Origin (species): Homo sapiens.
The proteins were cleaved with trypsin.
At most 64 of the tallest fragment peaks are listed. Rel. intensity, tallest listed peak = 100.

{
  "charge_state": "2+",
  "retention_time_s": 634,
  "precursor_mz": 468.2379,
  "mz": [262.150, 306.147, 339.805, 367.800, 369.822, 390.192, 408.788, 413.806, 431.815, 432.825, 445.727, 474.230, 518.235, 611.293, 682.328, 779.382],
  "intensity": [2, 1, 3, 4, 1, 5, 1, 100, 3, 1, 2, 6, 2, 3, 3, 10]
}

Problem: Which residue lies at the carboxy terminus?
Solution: Arginine (R).

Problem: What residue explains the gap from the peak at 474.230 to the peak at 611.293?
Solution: Gap of 137.063 observed, consistent with residue mass 137.059 for histidine (H).

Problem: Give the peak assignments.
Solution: y2 +SR 262.150, y4 +PD 474.230, y5 +H 611.293, y5++ 306.147, y6 +A 682.328, y7 +P 779.382, y7++ 390.192, PAHPD internal 518.235

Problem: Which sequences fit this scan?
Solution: (cam)-VPAHPDSR
Reliability: 85%